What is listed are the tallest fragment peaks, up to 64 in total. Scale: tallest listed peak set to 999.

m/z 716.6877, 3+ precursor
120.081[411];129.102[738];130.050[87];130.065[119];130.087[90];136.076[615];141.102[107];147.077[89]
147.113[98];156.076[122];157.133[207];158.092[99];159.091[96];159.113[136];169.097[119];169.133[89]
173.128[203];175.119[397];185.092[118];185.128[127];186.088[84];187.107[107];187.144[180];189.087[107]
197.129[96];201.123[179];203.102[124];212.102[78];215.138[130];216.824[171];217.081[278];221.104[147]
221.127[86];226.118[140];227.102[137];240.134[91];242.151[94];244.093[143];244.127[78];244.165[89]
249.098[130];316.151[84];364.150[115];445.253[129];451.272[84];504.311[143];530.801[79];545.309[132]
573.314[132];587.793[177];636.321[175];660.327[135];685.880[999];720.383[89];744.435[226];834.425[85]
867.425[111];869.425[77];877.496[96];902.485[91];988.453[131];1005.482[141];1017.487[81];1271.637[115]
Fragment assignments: 175.12 -> y1 +R, 445.25 -> y4 +AQA, 573.31 -> y5 +Q, 720.38 -> y6 +F, 834.43 -> y7 +N, 1005.48 -> y9 +GN, 867.43 -> b8, 158.09 -> y1-NH3, 988.45 -> y9-NH3, 120.08 -> Imm-F, 136.08 -> Imm-Y
Plausible peptides:
* KPPTEEANYLGNNFQAQAR 90%
Molecular formula: C93H142N28O31; Theoretical neutral mass: 2147.0396 Da; Precursor error: +0.8 ppm; Intensity explained: 23%; Bonds covered: 7 of 18; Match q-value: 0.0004; Observed mass: 2147.041 Da; Order not shown by the fragments: K1-N8, Y9-L10, G11-N12, A16-A18

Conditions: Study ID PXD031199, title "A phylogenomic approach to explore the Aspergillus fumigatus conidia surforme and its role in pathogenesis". Sample conditions: material: conidial surface peptides (trypsin shaving); medium: potato dextrose agar. The proteins were cleaved with trypsin. Measured on Q Exactive HF.